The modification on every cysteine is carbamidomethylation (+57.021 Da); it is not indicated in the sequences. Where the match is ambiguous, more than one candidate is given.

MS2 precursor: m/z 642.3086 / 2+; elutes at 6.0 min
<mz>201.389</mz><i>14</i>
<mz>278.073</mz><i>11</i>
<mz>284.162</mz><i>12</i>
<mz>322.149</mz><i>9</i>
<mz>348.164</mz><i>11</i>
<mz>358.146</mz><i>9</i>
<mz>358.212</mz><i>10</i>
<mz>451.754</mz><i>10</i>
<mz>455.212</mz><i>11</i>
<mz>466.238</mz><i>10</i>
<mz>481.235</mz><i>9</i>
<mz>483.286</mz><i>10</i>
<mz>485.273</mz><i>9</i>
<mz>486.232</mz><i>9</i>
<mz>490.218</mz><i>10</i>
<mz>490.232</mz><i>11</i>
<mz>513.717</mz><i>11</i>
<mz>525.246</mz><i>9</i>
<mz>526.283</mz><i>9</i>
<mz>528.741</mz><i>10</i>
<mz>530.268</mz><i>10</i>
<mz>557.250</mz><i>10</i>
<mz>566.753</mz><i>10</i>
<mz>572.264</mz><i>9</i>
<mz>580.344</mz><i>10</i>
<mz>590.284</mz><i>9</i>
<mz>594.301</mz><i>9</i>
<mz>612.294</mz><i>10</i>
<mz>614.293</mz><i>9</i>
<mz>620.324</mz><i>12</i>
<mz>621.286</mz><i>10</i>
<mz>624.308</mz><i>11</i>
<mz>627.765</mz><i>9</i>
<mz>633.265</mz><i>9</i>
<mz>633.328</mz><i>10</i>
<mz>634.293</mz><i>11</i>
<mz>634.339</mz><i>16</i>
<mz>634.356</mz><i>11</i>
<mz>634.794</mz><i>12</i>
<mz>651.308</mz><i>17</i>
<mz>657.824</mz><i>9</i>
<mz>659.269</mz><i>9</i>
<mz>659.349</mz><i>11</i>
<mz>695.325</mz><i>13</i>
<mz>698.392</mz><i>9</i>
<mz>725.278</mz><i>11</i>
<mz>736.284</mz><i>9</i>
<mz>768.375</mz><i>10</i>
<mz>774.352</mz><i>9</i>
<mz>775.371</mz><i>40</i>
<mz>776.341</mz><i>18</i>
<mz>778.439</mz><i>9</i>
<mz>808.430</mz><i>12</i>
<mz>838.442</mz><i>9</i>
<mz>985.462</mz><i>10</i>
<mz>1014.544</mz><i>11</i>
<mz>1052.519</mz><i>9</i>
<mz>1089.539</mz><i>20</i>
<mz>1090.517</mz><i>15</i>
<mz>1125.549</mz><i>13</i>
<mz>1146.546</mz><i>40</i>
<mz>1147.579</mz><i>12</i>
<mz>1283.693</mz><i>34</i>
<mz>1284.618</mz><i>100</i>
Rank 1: HGSNIWVDEAR (prob. 99%)
Chemical formula: C55H82N18O18
Precursor mass error: -2.2 ppm
Bond coverage: 6 of 10
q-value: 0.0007
Protein match: Dipeptidyl peptidase 8 (Dpp8, Q80YA7)
Location: 519-529
Organism: Mus musculus
Observed mass: 1282.603 Da
Order taken from the database: S3-I5, E9-R11
Explained peaks:
| m/z | ion |
|---|---|
| 490.232 | y4 |
| 775.371 | y6 +WV |
| 1089.539 | y9 +SNI |
| 1146.546 | y10 +G |
| 695.325 | b6 |
| 348.164 | b6(2+) |
| 455.212 | b8(2+) +VD |
| 572.264 | y5-NH3 |
| 985.462 | y8-NH3 |

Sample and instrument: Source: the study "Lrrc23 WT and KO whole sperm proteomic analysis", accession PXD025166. The origin of the sample is Mus musculus. Sperm lysed in 6 M urea, methanol-chloroform precipitation, Rapigest, DTT reduction, iodoacetamide alkylation, in-solution trypsin digestion, C18 tip cleanup; nanoLC C18 18-min gradient on timsTOF Pro, positive mode. Protein digestion was performed with trypsin. Spectra were acquired on timsTOF Pro.